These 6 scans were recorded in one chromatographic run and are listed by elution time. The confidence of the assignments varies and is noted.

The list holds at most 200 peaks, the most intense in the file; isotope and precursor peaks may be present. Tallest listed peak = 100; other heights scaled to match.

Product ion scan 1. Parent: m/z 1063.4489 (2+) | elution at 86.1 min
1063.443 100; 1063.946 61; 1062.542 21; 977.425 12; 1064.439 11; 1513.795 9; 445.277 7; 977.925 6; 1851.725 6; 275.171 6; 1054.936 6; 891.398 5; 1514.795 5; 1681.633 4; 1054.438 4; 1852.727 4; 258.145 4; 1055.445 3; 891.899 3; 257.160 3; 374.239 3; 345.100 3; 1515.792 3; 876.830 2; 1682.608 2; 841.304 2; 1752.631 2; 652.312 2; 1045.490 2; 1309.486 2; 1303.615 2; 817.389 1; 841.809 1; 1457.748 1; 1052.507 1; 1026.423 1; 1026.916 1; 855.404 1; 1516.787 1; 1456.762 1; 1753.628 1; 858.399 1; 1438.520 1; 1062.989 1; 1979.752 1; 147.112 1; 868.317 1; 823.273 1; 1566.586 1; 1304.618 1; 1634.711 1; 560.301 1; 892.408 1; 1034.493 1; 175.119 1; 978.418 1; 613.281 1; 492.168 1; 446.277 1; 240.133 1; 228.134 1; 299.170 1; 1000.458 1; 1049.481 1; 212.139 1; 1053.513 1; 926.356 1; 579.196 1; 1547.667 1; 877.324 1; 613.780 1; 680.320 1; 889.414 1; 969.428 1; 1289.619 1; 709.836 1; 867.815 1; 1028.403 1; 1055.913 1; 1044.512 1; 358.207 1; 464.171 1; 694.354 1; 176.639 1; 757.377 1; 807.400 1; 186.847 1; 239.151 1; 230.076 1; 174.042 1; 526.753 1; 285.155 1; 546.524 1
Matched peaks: y_1 147.112; internal VQ 228.134; b_2 230.076; y_2-H2O 257.160; y_2-NH3 258.145; y_2 275.171; internal AVQ 299.170; b_3 345.100; y_3 374.239; y_4 445.277; y_4 iso1 446.277; b_4 492.168; y_5 560.301; b_5 579.196; y_11++ 652.312; y_12++ 709.836; y_7 817.389; b_7 823.273; b_14++ 841.304; b_14++ iso1 841.809; b_15-H2O++ 867.815; b_15-NH3++ 868.317; b_15++ 876.830; b_15++ iso1 877.324; y_15++ 891.398; y_15++ iso1 891.899; y_15++ iso2 892.408; b_16++ 926.356; y_17++ 977.425; y_17++ iso1 977.925; precursor-H2O++ 1054.438; precursor-NH3++ 1054.936; precursor-NH3++ iso1 1055.445; precursor++ 1063.443; precursor++ iso1 1063.946; precursor++ iso2 1064.439; y_11 1303.615; y_11 iso1 1304.618; b_11 1309.486; b_12 1438.520; y_13 1547.667; b_13 1566.586; y_14 1634.711; b_14 1681.633; b_15 1752.631; b_15 iso1 1753.628; b_16 1851.725; b_16 iso1 1852.727; b_17 1979.752
Likeliest peptide: (+57.02)-DGDFSEDQSRDEQDAVQK - likely / D(+57.02)GDFSEDQSRDEQDAVQK - long shot
The fragments leave the site open.
Neutral mass: 2124.883 Da

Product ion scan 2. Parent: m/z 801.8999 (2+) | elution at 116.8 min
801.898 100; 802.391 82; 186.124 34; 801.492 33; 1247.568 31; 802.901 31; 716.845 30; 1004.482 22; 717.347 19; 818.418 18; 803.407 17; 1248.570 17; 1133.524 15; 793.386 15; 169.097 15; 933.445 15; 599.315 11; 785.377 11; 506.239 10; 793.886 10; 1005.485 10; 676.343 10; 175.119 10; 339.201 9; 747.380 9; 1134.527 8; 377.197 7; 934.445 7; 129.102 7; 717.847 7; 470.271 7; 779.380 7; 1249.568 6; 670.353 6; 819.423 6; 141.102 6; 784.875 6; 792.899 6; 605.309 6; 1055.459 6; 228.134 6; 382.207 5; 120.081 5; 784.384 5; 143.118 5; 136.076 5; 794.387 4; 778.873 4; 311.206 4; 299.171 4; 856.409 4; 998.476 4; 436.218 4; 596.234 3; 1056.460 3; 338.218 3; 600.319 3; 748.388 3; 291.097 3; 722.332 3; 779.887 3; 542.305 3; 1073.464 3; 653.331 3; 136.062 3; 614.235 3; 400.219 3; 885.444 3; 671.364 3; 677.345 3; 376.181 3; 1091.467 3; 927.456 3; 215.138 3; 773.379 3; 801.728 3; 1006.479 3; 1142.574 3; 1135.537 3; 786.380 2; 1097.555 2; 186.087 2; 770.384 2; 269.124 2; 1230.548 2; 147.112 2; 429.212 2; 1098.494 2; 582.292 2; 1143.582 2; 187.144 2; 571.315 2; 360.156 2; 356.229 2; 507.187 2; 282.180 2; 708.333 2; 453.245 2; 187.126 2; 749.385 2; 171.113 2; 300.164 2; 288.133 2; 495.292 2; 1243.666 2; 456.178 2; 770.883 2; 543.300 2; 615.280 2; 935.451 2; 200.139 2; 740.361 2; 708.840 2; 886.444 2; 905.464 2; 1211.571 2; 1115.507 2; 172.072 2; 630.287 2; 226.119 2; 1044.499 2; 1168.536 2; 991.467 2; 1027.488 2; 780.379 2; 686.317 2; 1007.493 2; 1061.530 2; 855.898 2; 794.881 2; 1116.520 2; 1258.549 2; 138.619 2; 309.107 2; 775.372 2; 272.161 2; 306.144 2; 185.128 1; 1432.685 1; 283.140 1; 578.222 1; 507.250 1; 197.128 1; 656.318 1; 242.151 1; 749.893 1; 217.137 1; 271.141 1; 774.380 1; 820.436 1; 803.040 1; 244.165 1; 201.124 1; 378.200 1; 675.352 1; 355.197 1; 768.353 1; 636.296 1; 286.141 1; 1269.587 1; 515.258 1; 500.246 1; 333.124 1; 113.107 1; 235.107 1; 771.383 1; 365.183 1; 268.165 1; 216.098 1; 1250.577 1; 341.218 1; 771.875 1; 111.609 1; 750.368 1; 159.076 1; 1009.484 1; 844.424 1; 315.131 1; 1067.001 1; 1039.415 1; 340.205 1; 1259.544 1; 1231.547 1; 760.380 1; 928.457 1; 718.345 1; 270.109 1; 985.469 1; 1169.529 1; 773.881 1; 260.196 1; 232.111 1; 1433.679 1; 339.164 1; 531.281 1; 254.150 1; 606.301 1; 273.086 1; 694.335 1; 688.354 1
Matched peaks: a_2 143.118; b_2 171.113; y_1 175.119; internal AAV 242.151; internal K(+57.02)N 300.164; internal NEA 315.131; b_3-H2O 338.218; b_3-NH3 339.201; b_3-NH3 iso1 340.205; b_3 356.229; y_3 377.197; y_3 iso1 378.200; internal K(+57.02)NE 429.212; b_4-NH3 453.245; b_4 470.271; internal K(+57.02)NEA 500.246; y_4 506.239; a_5 571.315; b_5-NH3 582.292; b_5 599.315; b_5 iso1 600.319; y_5 605.309; y_12-H2O++ 615.280; b_6-NH3 653.331; b_6 670.353; y_6 676.343; y_6 iso1 677.345; y_13-NH3++ 708.333; y_13-NH3++ iso1 708.840; y_13++ 716.845; y_13++ iso1 717.347; y_13++ iso2 717.847; y_13++ iso3 718.345; y_7 747.380; y_7 iso1 748.388; y_7 iso2 749.385; b_7-NH3 768.353; b_7 785.377; b_7 iso1 786.380; precursor-H2O++ 792.899; precursor-NH3++ 793.386; precursor-NH3++ iso1 793.886; precursor-NH3++ iso2 794.387; precursor-NH3++ iso3 794.881; precursor++ 801.898; y_8 818.418; y_8 iso1 819.423; b_8 856.409; b_9 927.456; b_9 iso1 928.457; y_9 933.445; y_9 iso1 934.445; y_9 iso2 935.451; y_10 1004.482; y_10 iso1 1005.485; y_10 iso2 1006.479; b_11 1097.555; y_11-H2O 1115.507; y_11-H2O iso1 1116.520; y_11 1133.524; y_11 iso1 1134.527; y_11 iso2 1135.537; y_12-NH3 1230.548; y_12-NH3 iso1 1231.547; y_12 1247.568; y_12 iso1 1248.570; y_12 iso2 1249.568; y_12 iso3 1250.577; y_13 1432.685; y_13 iso1 1433.679
Likeliest peptide: GLK(+57.02)NEADAAAVEAMR - likely / (+57.02)-GLKNEADAAAVEAMR - long shot
The fragments leave the site open.
Neutral mass: 1601.785 Da

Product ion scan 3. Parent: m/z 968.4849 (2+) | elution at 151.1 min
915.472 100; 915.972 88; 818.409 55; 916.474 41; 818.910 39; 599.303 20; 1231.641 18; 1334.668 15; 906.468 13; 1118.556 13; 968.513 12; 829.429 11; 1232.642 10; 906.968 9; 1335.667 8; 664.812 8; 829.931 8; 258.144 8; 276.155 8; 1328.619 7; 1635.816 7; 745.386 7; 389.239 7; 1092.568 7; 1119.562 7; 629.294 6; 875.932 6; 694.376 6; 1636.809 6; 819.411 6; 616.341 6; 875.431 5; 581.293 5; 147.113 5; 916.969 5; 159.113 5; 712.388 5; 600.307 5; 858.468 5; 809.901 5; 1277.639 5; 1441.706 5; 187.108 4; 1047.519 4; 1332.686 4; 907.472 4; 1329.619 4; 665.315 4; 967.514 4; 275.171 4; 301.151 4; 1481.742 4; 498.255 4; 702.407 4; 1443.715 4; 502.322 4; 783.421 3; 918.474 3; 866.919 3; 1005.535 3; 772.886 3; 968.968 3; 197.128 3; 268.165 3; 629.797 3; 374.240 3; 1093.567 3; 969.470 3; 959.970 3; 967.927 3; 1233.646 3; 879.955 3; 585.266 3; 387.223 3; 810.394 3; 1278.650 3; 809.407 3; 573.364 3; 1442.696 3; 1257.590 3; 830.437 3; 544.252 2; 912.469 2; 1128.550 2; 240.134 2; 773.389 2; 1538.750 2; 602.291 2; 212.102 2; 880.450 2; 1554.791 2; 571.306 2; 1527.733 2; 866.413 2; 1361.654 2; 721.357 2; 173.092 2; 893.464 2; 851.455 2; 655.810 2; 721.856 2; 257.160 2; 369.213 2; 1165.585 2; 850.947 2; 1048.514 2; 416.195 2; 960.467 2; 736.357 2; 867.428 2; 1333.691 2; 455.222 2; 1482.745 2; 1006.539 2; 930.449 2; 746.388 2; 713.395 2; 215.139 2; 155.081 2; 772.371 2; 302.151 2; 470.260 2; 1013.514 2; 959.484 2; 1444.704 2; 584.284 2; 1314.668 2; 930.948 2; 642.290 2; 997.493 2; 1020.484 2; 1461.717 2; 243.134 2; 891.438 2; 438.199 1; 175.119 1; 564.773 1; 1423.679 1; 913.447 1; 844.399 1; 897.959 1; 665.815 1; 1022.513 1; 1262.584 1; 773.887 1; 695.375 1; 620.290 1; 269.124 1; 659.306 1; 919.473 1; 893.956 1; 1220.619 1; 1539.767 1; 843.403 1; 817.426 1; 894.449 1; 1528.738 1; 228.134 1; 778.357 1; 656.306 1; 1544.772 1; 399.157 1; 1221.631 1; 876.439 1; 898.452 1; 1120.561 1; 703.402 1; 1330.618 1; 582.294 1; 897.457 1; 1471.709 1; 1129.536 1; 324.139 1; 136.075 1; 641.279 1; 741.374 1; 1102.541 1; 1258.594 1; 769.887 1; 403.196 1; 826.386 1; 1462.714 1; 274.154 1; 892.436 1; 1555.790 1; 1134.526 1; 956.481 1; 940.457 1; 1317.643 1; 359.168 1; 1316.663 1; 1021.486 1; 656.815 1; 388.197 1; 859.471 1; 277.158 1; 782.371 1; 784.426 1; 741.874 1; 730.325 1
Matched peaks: y_1 147.113; a_2 159.113; b_2 187.108; y_2-H2O 257.160; y_2-NH3 258.144; internal NPG 269.124; y_2 275.171; b_3 301.151; internal PGF 302.151; internal PGFG 359.168; y_3 374.240; internal NPGF 416.195; b_5-NH3 438.199; b_5 455.222; internal PGFGGQ 544.252; b_6-H2O 584.284; b_6-NH3 585.266; b_6 602.291; y_5 616.341; b_7-NH3 642.290; y_13++ 741.374; y_13++ iso1 741.874; y_6 745.386; y_6 iso1 746.388; y_14++ 769.887; y_15-H2O++ 809.407; y_15-NH3++ 809.901; y_15++ 818.409; y_15++ iso1 818.910; y_15++ iso2 819.411; b_9-H2O 826.386; b_9 844.399; y_7 858.468; y_7 iso1 859.471; y_16-NH3++ 866.919; y_16-NH3++ iso1 867.428; y_16++ 875.431; y_16++ iso1 875.932; y_16++ iso2 876.439; precursor-H2O++ 959.484; precursor-NH3++ 959.970; precursor-NH3++ iso1 960.467; y_8 1005.535; y_8 iso1 1006.539; y_9 1092.568; y_9 iso1 1093.567; y_10 1220.619; y_10 iso1 1221.631; y_11 1277.639; y_11 iso1 1278.650; y_12-H2O 1316.663; y_12-NH3 1317.643; y_12 1334.668; y_12 iso1 1335.667; y_13 1481.742; y_13 iso1 1482.745; y_14 1538.750; y_14 iso1 1539.767; y_15 1635.816; y_15 iso1 1636.809
Likeliest peptide: SVNPGFGGQSFIENQVQK - near certain
Modifications: none | Elemental formula: C85H130N24O28 | Error: +3.4 ppm | Neutral mass: 1934.955 Da | Peptide ends: one end was not made by the enzyme

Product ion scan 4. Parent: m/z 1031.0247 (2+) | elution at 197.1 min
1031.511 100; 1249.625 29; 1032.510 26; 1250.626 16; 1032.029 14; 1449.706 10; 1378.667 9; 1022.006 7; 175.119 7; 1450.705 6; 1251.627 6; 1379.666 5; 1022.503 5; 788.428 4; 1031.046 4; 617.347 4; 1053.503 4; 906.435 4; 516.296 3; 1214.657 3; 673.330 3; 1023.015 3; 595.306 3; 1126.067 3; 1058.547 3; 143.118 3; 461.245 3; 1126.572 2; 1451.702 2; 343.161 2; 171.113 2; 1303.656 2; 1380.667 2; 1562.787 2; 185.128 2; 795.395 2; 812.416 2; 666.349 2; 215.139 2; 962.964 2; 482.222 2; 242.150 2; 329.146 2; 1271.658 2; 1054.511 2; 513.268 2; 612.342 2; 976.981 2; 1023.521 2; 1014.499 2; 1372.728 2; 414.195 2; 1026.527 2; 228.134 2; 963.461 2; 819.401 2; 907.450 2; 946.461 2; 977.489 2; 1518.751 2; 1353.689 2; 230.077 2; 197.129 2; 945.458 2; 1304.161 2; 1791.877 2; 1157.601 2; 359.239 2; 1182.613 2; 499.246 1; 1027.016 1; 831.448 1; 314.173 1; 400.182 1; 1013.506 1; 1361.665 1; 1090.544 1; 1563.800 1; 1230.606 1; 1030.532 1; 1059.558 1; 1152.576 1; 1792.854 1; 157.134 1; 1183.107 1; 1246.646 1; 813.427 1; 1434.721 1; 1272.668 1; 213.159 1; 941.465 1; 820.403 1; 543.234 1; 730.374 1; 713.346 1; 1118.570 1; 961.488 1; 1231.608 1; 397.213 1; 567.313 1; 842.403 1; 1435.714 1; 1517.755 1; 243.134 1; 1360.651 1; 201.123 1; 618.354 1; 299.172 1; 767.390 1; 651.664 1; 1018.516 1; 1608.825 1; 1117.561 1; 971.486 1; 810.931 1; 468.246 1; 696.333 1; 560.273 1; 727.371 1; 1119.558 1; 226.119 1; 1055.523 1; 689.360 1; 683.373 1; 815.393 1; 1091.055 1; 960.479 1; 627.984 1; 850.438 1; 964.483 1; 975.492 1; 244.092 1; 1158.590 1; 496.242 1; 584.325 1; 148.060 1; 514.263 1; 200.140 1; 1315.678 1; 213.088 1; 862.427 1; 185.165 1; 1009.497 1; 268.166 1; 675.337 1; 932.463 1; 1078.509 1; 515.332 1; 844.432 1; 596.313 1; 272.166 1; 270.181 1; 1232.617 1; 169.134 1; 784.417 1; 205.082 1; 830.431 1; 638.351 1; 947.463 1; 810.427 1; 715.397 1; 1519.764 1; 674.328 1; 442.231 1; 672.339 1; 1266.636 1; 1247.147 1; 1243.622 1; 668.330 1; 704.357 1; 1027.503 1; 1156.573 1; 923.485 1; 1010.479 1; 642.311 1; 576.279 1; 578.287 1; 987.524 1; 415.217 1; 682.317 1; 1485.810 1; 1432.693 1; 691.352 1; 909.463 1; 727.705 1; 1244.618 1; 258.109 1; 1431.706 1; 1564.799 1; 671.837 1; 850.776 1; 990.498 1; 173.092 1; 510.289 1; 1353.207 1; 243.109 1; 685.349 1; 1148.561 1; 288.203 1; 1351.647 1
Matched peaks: a_2 143.118; internal LA-CO 157.134; internal PV-CO 169.134; b_2 171.113; y_1 175.119; internal LA 185.128; internal IV-CO 185.165; internal PV 197.129; internal NL-CO 200.140; internal IV 213.159; internal NL 228.134; internal N(+0.98)N 230.077; b_3 270.181; y_2 288.203; internal NLA 299.172; internal LAE 314.173; internal VN(+0.98)N 329.146; internal N(+0.98)NL 343.161; internal N(+0.98)NLA 414.195; internal IVN(+0.98)N 442.231; b_5-NH3 482.222; b_5 499.246; y_4 516.296; b_6-NH3 595.306; b_6-NH3 iso1 596.313; y_5 617.347; y_5 iso1 618.354; b_7-NH3 666.349; b_7 683.373; a_8 784.417; b_8-NH3 795.395; b_8 812.416; y_7 819.401; y_7 iso1 820.403; y_8 906.435; b_9 909.463; precursor-H2O++ 1022.006; precursor-H2O++ iso1 1022.503; y_9 1053.503; y_9 iso1 1054.511; y_9 iso2 1055.523; y_10 1152.576; y_11 1249.625; y_11 iso1 1250.626; y_11 iso2 1251.627; y_12-H2O 1360.651; y_12-H2O iso1 1361.665; y_12 1378.667; y_12 iso1 1379.666; y_12 iso2 1380.667; y_13-H2O 1431.706; y_13 1449.706; y_13 iso1 1450.705; y_13 iso2 1451.702; y_14 1562.787; y_14 iso1 1563.800; y_14 iso2 1564.799
Likeliest peptide: GIVN(+0.98)NLAEPVFSSDTPMIR - likely / GIVNN(+0.98)LAEPVFSSDTPMIR - long shot
The fragments leave the site open.
Neutral mass: 2060.035 Da

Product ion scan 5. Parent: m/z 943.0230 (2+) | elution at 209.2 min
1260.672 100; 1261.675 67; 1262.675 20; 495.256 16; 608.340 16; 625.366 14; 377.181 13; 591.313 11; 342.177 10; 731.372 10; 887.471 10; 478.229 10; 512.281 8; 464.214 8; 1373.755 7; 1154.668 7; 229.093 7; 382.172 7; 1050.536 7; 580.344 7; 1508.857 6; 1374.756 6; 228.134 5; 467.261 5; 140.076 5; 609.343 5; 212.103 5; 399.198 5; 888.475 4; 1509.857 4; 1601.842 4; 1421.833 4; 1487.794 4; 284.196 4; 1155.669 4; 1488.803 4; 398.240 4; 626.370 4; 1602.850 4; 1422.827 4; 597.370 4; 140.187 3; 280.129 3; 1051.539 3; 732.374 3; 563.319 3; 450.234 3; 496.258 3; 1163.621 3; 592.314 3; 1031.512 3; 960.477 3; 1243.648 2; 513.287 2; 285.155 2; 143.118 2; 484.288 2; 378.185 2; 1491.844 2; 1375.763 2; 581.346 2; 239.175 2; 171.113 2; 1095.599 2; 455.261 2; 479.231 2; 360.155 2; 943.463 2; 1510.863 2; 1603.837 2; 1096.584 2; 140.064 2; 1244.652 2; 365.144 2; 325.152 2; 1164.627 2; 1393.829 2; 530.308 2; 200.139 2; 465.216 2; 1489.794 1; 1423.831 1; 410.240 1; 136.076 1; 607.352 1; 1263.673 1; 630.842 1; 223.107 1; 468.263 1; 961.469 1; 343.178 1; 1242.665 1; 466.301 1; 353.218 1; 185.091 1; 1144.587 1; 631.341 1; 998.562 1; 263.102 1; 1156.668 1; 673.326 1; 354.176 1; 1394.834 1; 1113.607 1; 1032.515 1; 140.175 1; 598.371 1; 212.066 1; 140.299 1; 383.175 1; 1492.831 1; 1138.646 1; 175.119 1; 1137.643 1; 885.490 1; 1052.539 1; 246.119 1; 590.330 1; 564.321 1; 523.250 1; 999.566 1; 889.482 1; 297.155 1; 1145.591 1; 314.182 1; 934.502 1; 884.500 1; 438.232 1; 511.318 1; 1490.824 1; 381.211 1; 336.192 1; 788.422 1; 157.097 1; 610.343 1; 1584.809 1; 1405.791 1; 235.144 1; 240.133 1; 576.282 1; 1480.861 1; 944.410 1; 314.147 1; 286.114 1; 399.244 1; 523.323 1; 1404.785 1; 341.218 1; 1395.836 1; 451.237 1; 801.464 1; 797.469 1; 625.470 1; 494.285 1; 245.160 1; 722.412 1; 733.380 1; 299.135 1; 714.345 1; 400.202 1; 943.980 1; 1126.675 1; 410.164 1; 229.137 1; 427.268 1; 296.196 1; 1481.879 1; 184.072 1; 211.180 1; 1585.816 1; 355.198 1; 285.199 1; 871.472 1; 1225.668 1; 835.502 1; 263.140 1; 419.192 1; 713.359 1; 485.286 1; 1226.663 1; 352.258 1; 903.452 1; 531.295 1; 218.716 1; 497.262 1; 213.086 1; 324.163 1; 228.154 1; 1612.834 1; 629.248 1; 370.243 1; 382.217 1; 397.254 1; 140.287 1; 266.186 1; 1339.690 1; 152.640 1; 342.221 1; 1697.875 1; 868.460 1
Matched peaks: Imm-Y 136.076; a_2 143.118; internal SP-CO 157.097; b_2 171.113; internal SP 185.091; internal IN-CO 200.139; internal PN 212.103; internal IN 228.134; internal NN 229.093; internal IN iso1 229.137; y_2-NH3 263.102; b_3-H2O 266.186; y_2 280.129; b_3 284.196; b_3 iso1 285.199; internal SPN 299.135; internal LIN 341.218; internal INN 342.177; internal INN iso1 343.178; internal PGIS 355.198; y_3-NH3 360.155; a_4 370.243; y_3 377.181; y_3 iso1 378.185; b_4-NH3 381.211; b_4-NH3 iso1 382.217; b_4 398.240; b_4 iso1 399.244; internal LINN 455.261; y_4 464.214; y_4 iso1 465.216; a_5 484.288; a_5 iso1 485.286; b_5-NH3 495.256; b_5-NH3 iso1 496.258; b_5-NH3 iso2 497.262; b_5 512.281; b_5 iso1 513.287; internal PLYR 530.308; a_6 597.370; a_6 iso1 598.371; b_6-H2O 607.352; b_6-NH3 608.340; b_6-NH3 iso1 609.343; b_6-NH3 iso2 610.343; b_6 625.366; b_6 iso1 626.370; y_11++ 630.842; y_11++ iso1 631.341; y_7-H2O 713.359; y_7-NH3 714.345; b_7 722.412; y_7 731.372; y_7 iso1 732.374; y_7 iso2 733.380; b_8 835.502; y_8 887.471; y_8 iso1 888.475; y_8 iso2 889.482; precursor-NH3++ 934.502; b_9 998.562; b_9 iso1 999.566; y_9 1050.536; y_9 iso1 1051.539; y_9 iso2 1052.539; a_10 1126.675; b_10-NH3 1137.643; b_10-NH3 iso1 1138.646; b_10 1154.668; b_10 iso1 1155.669; b_10 iso2 1156.668; y_10 1163.621; y_10 iso1 1164.627; y_11-H2O 1242.665; y_11-NH3 1243.648; y_11-NH3 iso1 1244.652; y_11 1260.672; y_11 iso1 1261.675; y_11 iso2 1262.675; y_11 iso3 1263.673; y_12 1373.755; y_12 iso1 1374.756; y_12 iso2 1375.763; a_13 1393.829; a_13 iso1 1394.834; a_13 iso2 1395.836; b_13 1421.833; b_13 iso1 1422.827; b_13 iso2 1423.831; a_14 1480.861; y_13 1487.794; y_13 iso1 1488.803; y_13 iso2 1489.794; b_14-NH3 1491.844; b_14 1508.857; b_14 iso1 1509.857; b_14 iso2 1510.863; y_14-NH3 1584.809; y_14-NH3 iso1 1585.816; y_14 1601.842; y_14 iso1 1602.850
Likeliest peptide: GLINNLPLYRPGISPNF - near certain
Modifications: none | Elemental formula: C88H137N23O23 | Error: +3.0 ppm | Neutral mass: 1884.031 Da | Peptide ends: one end was not made by the enzyme

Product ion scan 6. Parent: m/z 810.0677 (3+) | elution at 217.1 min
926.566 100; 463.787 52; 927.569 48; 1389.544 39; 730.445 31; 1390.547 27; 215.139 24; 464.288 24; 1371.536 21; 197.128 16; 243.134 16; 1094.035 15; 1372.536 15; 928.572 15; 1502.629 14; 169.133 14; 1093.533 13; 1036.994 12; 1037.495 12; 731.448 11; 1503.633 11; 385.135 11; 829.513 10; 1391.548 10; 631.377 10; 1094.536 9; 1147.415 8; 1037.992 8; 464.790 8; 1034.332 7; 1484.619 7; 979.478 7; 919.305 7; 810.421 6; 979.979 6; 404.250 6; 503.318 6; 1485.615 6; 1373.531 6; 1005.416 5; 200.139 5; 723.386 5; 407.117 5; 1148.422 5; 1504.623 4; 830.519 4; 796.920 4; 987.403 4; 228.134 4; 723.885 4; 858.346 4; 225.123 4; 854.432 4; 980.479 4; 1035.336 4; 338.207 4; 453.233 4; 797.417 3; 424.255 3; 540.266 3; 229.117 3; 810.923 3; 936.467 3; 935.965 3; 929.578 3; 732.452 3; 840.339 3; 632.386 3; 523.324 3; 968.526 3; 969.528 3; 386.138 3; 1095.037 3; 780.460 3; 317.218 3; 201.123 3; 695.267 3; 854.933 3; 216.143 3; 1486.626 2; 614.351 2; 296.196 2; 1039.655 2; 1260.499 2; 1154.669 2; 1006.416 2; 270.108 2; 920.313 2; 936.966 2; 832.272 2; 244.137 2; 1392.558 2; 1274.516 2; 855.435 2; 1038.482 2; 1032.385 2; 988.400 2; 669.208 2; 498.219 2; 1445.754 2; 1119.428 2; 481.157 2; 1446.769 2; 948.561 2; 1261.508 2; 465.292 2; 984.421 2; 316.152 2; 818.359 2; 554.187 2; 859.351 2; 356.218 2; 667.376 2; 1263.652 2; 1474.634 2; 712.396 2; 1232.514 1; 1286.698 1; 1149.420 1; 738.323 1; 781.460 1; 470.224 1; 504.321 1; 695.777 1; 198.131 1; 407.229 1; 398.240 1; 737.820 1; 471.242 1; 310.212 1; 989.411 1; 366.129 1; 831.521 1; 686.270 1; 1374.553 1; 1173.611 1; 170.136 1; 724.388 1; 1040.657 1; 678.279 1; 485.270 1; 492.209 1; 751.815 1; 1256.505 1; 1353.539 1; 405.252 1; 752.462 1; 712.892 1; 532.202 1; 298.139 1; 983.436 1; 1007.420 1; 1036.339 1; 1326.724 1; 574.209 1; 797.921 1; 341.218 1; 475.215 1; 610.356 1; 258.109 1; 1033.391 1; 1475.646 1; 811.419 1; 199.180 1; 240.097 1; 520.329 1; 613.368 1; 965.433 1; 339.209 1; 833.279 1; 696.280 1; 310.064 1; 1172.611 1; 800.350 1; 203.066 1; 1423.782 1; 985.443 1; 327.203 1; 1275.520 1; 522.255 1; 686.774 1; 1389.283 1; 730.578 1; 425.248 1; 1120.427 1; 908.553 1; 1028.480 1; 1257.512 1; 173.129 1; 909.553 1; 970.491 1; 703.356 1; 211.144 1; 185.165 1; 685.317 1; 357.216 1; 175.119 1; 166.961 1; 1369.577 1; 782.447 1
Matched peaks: internal PV-CO 169.133; internal PV-CO iso1 170.136; internal PV 197.128; internal PV iso1 198.131; internal VQ-CO 200.139; internal LD-CO 201.123; internal DS 203.066; internal IP 211.144; a_2 215.139; a_2 iso1 216.143; b_2-H2O 225.123; internal VQ 228.134; internal LD 229.117; b_2 243.134; b_2 iso1 244.137; internal PGD 270.108; internal PVV 296.196; internal LDS-H2O 298.139; internal IPV 310.212; internal LDS 316.152; y_3 317.218; internal VVQ 327.203; b_3-H2O 338.207; b_3-H2O iso1 339.209; b_3 356.218; y_7-NH3++ 357.216; internal DSY 366.129; internal PGDD 385.135; internal PGDD iso1 386.138; y_4 404.250; y_4 iso1 405.252; internal PVVQ 424.255; b_4-H2O 453.233; y_9++ 463.787; y_9++ iso1 464.288; y_9++ iso2 464.790; y_9++ iso3 465.292; b_4 471.242; internal PGDDI 498.219; y_5 503.318; y_5 iso1 504.321; y_10++ 520.329; internal PVVQV 523.324; b_5-H2O 540.266; internal PVVQVS 610.356; y_6-H2O 613.368; y_6-NH3 614.351; y_6 631.377; y_6 iso1 632.386; y_14++ 712.396; y_14++ iso1 712.892; y_7 730.445; y_7 iso1 731.448; y_7 iso2 732.452; y_8 829.513; y_8 iso1 830.519; y_8 iso2 831.521; b_7-H2O 840.339; y_16++ 854.432; y_16++ iso1 854.933; y_16++ iso2 855.435; b_7 858.346; b_7 iso1 859.351; y_9-H2O 908.553; y_9-H2O iso1 909.553; y_9 926.566; y_9 iso1 927.569; y_9 iso2 928.572; y_9 iso3 929.578; y_17++ 935.965; y_17++ iso1 936.467; y_17++ iso2 936.966; y_18++ 979.478; y_18++ iso1 979.979; y_18++ iso2 980.479; b_8-H2O 987.403; b_8-H2O iso1 988.400; b_8-H2O iso2 989.411; b_8 1005.416; b_8 iso1 1006.416; b_8 iso2 1007.420; y_19-NH3++ 1028.480; y_19++ 1036.994; y_19++ iso1 1037.495; y_19++ iso2 1037.992; y_10 1039.655; y_10 iso1 1040.657; y_20++ 1093.533; y_20++ iso1 1094.035; y_20++ iso2 1094.536; y_20++ iso3 1095.037; y_11 1154.669; b_11-H2O 1256.505; b_11-H2O iso1 1257.512; b_11 1274.516; b_11 iso1 1275.520; y_13 1326.724; b_12-H2O 1371.536; b_12-H2O iso1 1372.536; b_12-H2O iso2 1373.531; b_12 1389.544; b_12 iso1 1390.547; b_12 iso2 1391.548; b_12 iso3 1392.558; y_14 1423.782; a_13 1474.634; a_13 iso1 1475.646; b_13-H2O 1484.619; b_13-H2O iso1 1485.615; b_13-H2O iso2 1486.626; b_13 1502.629; b_13 iso1 1503.633
Likeliest peptide: ELLDSYDFPGDDIPVVQVSGLK with a sodium ion in place of a proton (+21.982 Da); the site is not settled - very likely
Neutral mass: 2427.181 Da

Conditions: The sample: organism: Synechococcus; treatment: cyanophage infection. Peptides were produced with trypsin as the protease. The instrument was Q Exactive, and the fragmentation method was HCD.